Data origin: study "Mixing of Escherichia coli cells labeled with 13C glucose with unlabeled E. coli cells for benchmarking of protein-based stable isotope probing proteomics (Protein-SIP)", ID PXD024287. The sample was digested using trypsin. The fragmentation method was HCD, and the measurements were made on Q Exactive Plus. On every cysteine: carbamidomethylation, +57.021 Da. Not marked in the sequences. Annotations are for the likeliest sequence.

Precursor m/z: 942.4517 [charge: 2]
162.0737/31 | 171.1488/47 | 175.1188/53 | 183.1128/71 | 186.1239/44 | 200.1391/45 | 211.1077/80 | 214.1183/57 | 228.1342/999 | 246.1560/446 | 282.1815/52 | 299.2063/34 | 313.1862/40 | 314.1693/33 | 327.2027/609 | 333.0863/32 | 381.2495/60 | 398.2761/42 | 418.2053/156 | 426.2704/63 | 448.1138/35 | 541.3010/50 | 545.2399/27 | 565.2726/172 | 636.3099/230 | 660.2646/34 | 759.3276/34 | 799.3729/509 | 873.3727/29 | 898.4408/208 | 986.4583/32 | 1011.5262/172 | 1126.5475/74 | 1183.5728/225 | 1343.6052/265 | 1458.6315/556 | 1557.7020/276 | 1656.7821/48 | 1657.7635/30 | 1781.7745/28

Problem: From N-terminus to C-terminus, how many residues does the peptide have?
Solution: Residues: 17.

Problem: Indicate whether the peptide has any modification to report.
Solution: No reportable modification.

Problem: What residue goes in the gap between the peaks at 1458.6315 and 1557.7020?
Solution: A gap of 99.0705 fits valine (V), residue mass 99.0684.

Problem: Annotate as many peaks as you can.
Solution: 175.1188: y(1) +R, 246.1560: y(2) +A, 418.2053: y(4) +GD, 565.2726: y(5) +F, 636.3099: y(6) +A, 799.3729: y(7) +Y, 898.4408: y(8) +V, 1011.5262: y(9) +L, 1126.5475: y(10) +D, 1183.5728: y(11) +G, 1343.6052: y(12) +C, 1458.6315: y(13) +D, 1557.7020: y(14) +V, 1656.7821: y(15) +V, 228.1342: b(2) +LN, 327.2027: b(3) +V, 426.2704: b(4) +V, 541.3010: b(5) +D, 873.3727: b(8) +CGD, 986.4583: b(9) +L, 211.1077: b(2)-NH3, 200.1391: a(2), 299.2063: a(3), 398.2761: a(4), 186.1239: internal NV-CO, 214.1183: internal NV, 313.1862: internal NVV, 314.1693: internal VVD, 333.0863: internal DCG, 448.1138: internal DCGD

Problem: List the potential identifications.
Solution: LNVVDCGDLVYAFGDAR, probability 99%